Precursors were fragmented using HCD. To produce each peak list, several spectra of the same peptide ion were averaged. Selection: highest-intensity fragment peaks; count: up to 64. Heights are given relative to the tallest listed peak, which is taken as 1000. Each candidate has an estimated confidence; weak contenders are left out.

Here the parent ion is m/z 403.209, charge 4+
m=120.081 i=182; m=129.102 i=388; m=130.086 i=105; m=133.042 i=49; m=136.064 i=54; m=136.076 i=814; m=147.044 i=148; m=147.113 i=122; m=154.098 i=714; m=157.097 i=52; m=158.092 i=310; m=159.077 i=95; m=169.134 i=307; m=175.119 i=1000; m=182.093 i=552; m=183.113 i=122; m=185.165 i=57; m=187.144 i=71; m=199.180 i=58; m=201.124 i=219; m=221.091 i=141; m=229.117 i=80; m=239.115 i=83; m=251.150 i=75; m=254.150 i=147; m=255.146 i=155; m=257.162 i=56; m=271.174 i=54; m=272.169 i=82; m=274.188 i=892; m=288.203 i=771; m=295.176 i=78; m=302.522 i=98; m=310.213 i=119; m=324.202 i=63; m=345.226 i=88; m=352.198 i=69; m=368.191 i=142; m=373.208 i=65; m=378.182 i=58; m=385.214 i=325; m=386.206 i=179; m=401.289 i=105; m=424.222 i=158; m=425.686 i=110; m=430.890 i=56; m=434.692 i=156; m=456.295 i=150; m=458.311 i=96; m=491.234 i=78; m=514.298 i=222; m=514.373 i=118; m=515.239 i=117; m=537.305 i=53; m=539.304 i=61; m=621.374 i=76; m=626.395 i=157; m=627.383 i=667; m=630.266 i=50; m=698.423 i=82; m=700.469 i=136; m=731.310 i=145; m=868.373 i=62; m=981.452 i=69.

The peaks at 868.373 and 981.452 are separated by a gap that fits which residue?
That is a gap of 113.079, so it matches leucine or isoleucine (L/I) (residue mass 113.084).

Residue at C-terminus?
Lysine (K)

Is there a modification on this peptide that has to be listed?
Yes - carbamidomethylation on C12.

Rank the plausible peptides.
YGVPVILHTDHC[Carbamidomethyl]AK 0.99

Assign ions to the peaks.
y1 147.113; y3 378.182; y4 515.239; y5 630.266; y6 731.310; y7 868.373; y7²⁺ 434.692; y8 981.452; y8²⁺ 491.234; y11³⁺ 430.890; b2 221.091; y1-H2O 129.102; y1-NH3 130.086; y2-NH3 201.124; y7-H2O²⁺ 425.686; C(cam) immonium 133.042; Y immonium 136.076

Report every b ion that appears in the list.
b2.

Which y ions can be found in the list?
y1, y3, y4, y5, y6, y7, y8 and y11.

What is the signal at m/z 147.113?
Peak at m/z 147.113, assigned y1: the last residue (K), charge 1+.